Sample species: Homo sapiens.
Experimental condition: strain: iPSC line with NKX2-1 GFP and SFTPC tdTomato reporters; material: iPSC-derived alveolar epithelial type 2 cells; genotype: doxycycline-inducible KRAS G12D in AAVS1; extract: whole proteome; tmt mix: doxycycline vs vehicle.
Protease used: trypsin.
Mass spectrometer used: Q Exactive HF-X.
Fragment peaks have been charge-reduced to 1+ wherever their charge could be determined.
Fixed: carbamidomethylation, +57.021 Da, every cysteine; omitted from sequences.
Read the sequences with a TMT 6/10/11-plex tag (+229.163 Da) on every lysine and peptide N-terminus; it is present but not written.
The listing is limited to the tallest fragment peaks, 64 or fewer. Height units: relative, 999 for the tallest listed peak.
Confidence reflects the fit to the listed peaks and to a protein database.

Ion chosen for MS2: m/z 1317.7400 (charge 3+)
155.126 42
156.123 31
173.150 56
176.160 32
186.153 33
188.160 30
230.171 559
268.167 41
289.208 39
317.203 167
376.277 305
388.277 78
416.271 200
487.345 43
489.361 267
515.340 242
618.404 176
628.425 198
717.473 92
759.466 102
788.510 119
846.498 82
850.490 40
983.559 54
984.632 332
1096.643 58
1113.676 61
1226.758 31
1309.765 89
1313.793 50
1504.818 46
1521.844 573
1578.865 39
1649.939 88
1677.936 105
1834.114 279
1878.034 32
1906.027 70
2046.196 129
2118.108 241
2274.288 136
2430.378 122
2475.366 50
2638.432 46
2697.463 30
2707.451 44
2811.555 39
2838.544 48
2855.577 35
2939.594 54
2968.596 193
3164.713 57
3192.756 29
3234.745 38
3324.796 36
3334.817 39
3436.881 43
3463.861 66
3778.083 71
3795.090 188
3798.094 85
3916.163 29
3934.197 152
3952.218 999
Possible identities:
1) SVVLMSHLGRPDGVPMPDKYSLEPVAVELK, high
PTMs: only the fixed ones
Calculated mass: 3950.1982 Da
Mass error: -0.0 ppm
Intensity explained: 71%
Cleavages seen: 24 of 29
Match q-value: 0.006
Source protein: Phosphoglycerate kinase 1 (PGK1, P00558)
Taxon: Homo sapiens
Precursor neutral mass: 3950.198 Da
Order taken from the database: G9-R10, P11-D12, P15-M16, P17-D18, P24-V25
Matched peaks: 230.171 whole tag, 268.167 int(PVA), 289.208 a1, 317.203 b1, 376.277 y1, 388.277 a2, 416.271 b2, 487.345 a3, 489.361 y2, 515.340 b3, 618.404 y3, 628.425 b4, 717.473 y4, 759.466 b5, 788.510 y5, 846.498 b6, 983.559 b7, 984.632 y7, 1096.643 b8, 1113.676 y8, 1226.758 y9, 1309.765 b10, 1313.793 y10, 1504.818 b12-NH3, 1521.844 b12, 1578.865 b13, 1649.939 a14, 1677.936 b14, 1834.114 y12, 1878.034 a16, 1906.027 b16, 2046.196 y14, 2118.108 b18, 2274.288 y16, 2430.378 y18, 2475.366 b19, 2638.432 b20, 2707.451 b21-H2O, 2838.544 b22, 2855.577 y22, 3192.756 y25, 3234.745 b26, 3436.881 y27